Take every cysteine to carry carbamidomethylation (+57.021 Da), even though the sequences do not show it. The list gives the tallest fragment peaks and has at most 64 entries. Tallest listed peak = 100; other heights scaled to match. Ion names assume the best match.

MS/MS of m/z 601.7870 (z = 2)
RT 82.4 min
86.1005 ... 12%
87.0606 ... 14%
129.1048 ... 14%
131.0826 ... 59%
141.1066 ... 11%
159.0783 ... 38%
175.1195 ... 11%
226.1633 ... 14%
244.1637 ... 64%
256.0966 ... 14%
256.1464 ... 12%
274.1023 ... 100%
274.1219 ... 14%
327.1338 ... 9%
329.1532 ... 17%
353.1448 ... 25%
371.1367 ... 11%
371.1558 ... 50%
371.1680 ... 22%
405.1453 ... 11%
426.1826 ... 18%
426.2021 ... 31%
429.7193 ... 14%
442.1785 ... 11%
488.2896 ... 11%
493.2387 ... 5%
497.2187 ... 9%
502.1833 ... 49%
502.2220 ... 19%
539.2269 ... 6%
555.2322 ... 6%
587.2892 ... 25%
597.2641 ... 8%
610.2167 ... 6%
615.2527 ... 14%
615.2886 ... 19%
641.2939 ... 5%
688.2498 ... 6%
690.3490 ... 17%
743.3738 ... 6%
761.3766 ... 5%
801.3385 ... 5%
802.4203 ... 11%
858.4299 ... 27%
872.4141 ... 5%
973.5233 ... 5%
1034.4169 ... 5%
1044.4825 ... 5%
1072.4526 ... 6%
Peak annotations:
  244.1637 y2 +PK
  488.2896 y4 +MI
  690.3490 y6 +SD
  761.3766 y7 +A
  858.4299 y8 +P
  429.7193 y8++
  1044.4825 y10 +DA
  159.0783 b2 +SA
  274.1023 b3 +D
  743.3738 y7-H2O
  256.0966 b3-H2O
  327.1338 b4-H2O
  131.0826 a2
  371.1558 int. PASD
Call: SADAPASDMIPK
Match confidence: 99%
Modifications: none; Monoisotopic mass: 1201.5649 Da; Error: -4.5 ppm; Share of listed intensity explained: 48%; Cleavages seen: 7 of 11; Residues the ladder does not order: S1-A2, S7-D8, M9-I10, P11-K12

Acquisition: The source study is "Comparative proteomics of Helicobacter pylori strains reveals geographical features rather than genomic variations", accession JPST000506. Experimental condition: organism: Helicobacter pylori. The protein sample was treated with trypsin for digestion.